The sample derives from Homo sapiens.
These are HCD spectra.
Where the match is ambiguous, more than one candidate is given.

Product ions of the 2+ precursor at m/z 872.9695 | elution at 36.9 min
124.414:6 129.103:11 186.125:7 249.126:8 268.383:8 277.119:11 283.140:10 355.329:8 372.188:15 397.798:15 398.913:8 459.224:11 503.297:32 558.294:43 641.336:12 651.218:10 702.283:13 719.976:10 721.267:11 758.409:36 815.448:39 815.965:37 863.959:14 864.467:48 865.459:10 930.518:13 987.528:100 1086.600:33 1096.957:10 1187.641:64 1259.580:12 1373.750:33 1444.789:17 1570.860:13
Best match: (carb)-TRASVTVGGEQISAIGR
Reliability: 0.90
PTMs: carbamylation on the N-terminus | Calculated monoisotopic mass: 1743.9228 Da | Intensity explained: 70% | Cleavages seen: 9 of 16 | From protein: D-aminoacyl-tRNA deacylase 1 (DTD1, Q8TEA8) | Protein positions: 9-25 | Residues the ladder does not order: T1-R2, G9-I12, S13-G16
Ions assigned: 503.297 [y_5], 930.518 [y_9], 987.528 [y_10], 1086.600 [y_11], 1187.641 [y_12], 1373.750 [y_14], 1444.789 [y_15], 459.224 [b_4], 558.294 [b_5], 758.409 [b_7], 815.448 [b_8], 1570.860 [b_16], 641.336 [b_6-H2O], 863.959 [p-H2O^2+], 864.467 [p-NH3^2+]